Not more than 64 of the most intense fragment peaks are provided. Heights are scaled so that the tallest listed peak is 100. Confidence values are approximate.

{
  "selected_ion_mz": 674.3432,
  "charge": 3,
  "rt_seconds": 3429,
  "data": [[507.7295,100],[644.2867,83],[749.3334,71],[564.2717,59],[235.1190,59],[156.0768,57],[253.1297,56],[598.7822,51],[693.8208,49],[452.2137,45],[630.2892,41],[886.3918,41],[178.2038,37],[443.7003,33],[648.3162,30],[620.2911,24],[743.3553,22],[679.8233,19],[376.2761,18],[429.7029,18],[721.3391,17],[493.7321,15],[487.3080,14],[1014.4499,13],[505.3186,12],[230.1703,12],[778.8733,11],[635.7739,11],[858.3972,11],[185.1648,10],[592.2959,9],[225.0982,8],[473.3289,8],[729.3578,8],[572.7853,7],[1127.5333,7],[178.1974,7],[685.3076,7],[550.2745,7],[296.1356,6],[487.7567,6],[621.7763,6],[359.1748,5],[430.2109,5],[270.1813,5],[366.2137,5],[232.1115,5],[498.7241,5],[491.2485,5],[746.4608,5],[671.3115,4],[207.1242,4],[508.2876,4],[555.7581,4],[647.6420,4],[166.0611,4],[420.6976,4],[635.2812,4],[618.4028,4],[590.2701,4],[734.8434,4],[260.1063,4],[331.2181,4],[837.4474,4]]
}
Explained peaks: y1 +H = 156.0768, y2 +P = 253.1297, y3 +L = 366.2137, b1 +(+229.16)-T = 331.2181, b2 +C(+57.02) = 491.2485, b3 +E = 620.2911, b4 +E = 749.3334, b5 +H = 886.3918, b5++ = 443.7003, b6 +Q = 1014.4499, b6++ = 507.7295, b7 +L = 1127.5333, b7++ = 564.2717, b8++ +C(+57.02) = 644.2867, b9++ +V = 693.8208, b10++ +V = 743.3553, b11++ +A = 778.8733, y2-H2O = 235.1190, b6-H2O++ = 498.7241, b7-NH3++ = 555.7581, b8-H2O++ = 635.2812, b8-NH3++ = 635.7739, b9-NH3++ = 685.3076, b10-NH3++ = 734.8434, a3 = 592.2959, a4 = 721.3391, a5 = 858.3972, internal C(+57.02)V-CO = 232.1115, internal C(+57.02)V = 260.1063, internal VVA = 270.1813, internal C(+57.02)VV = 359.1748, internal C(+57.02)VVA = 430.2109, intact tag = 230.1703
Peptide: (+229.16)-TC(+57.02)EEHQLC(+57.02)VVAVLPH (99%)
Mass error: +0.2 ppm; Share of listed intensity explained: 66%; Protein: Protein disulfide-isomerase A6 (Pdia6, Q922R8); Protein positions: 290-304; Protein's organism: Mus musculus; Peptide ends: one end was not made by the enzyme

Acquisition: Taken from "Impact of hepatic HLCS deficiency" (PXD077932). Species: Mus musculus. Conditions of this sample: run type: fraction series; material: liver; genotype: Hlcs floxed; time: 24 h fasted; tmt mix: eGFP-injected control and iCre-injected Hlcs liver knockout; fraction: 15. The proteins had been digested by trypsin. Setup: Orbitrap Fusion Lumos, HCD.